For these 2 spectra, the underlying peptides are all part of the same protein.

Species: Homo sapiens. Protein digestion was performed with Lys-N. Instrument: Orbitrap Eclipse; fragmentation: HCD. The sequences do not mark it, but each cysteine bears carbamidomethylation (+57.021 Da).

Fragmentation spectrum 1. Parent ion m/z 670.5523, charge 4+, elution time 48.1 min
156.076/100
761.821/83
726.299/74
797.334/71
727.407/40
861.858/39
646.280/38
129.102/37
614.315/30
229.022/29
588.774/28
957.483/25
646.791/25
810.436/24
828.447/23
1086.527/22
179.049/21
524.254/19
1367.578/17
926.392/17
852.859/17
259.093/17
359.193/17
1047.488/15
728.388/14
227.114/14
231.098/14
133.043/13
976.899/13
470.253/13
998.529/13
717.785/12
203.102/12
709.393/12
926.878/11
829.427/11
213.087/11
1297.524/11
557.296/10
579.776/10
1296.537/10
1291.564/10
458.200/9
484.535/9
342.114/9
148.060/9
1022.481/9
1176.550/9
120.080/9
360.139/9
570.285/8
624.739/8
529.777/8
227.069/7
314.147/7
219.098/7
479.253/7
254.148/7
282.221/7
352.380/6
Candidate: KETPTGLTEEAACDEGQRTFGSSAH
How sure: 0.99
Alternatives: none
Peak assignments:
ion	m/z
y1	156.076
y14²⁺	761.821
y13²⁺	726.299
y15²⁺	797.334
b7	727.407
y16²⁺	861.858
y12²⁺	646.280
b6	614.315
y11²⁺	588.774
b9	957.483
b8-H2O	810.436
b8	828.447
b10	1086.527
y10²⁺	524.254
y17²⁺	926.392
y16-H2O²⁺	852.859
int EE	259.093
b3	359.193
y10	1047.488
y2	227.114
int ET	231.098
immonium C(cam)	133.043
y18²⁺	976.899
y13-NH3²⁺	717.785
int ET-CO	203.102
b7-H2O	709.393
int ET-H2O	213.087
b5	557.296
y11-H2O²⁺	579.776
y12	1291.564
y5	458.200
y13³⁺	484.535
y11	1176.550
immonium F	120.080
int TEE	360.139
b11-H2O²⁺	570.285
y3	314.147
b9²⁺	479.253

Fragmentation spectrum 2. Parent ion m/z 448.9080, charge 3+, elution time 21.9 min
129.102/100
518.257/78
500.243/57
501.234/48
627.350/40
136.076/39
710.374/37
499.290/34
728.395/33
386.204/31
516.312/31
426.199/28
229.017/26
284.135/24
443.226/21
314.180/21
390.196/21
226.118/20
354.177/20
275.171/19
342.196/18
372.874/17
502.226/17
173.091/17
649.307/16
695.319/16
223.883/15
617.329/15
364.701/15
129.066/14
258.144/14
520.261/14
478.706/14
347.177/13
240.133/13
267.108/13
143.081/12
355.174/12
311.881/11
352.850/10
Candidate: KEQLQTVQDKAG
How sure: 0.99
Alternatives: none
Peak assignments:
ion	m/z
y5	518.257
y5-H2O	500.243
y5-NH3	501.234
b5	627.350
b6-H2O	710.374
b4	499.290
b6	728.395
b3	386.204
prec-NH3³⁺	443.226
b5²⁺	314.180
y4	390.196
y3	275.171
y6	617.329
b6²⁺	364.701
y2-H2O	129.066
b2	258.144
b2-H2O	240.133

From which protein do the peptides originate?
Ankyrin-2 (ANK2, Q01484).